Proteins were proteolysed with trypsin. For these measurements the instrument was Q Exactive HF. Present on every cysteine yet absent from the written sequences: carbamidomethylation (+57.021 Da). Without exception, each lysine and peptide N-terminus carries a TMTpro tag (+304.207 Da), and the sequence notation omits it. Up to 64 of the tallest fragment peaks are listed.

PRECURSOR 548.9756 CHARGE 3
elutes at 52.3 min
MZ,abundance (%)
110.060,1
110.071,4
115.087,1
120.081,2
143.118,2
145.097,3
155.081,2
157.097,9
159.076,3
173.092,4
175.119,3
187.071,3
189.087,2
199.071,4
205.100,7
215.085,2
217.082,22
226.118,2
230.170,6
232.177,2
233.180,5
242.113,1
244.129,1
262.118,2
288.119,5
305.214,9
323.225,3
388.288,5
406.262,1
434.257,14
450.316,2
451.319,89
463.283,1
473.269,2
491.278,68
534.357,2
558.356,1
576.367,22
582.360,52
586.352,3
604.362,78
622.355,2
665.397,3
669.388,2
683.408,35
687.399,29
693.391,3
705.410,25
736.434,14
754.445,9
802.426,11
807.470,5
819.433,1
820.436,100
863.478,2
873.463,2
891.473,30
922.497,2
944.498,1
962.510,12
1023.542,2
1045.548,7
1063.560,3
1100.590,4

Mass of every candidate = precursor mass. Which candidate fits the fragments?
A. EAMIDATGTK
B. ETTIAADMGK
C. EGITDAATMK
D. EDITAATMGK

C; EGITDAATMK. Looking at matched b and y ions, we get 2 for A, 2 for B, 12 for C and 2 for D.

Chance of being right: 0.99
Fragment ions: 451.319 -> y1, 582.360 -> y2, 683.408 -> y3, 754.445 -> y4, 434.257 -> b1, 491.278 -> b2, 604.362 -> b3, 705.410 -> b4, 820.436 -> b5, 891.473 -> b6, 962.510 -> b7, 1063.560 -> b8, 665.397 -> y3-H2O, 736.434 -> y4-H2O, 807.470 -> y5-H2O, 922.497 -> y6-H2O, 1023.542 -> y7-H2O, 473.269 -> b2-H2O, 586.352 -> b3-H2O, 687.399 -> b4-H2O, 802.426 -> b5-H2O, 873.463 -> b6-H2O, 944.498 -> b7-H2O, 1045.548 -> b8-H2O, 406.262 -> a1, 463.283 -> a2, 576.367 -> a3, 863.478 -> a6, 145.097 -> internal AT-CO, 155.081 -> internal AT-H2O, 159.076 -> internal DA-CO, 173.092 -> internal AT, 187.071 -> internal DA, 189.087 -> internal TD-CO, 199.071 -> internal TD-H2O, 217.082 -> internal TD, 226.118 -> internal AAT-H2O, 244.129 -> internal AAT, 288.119 -> internal TDA, 305.214 -> whole tag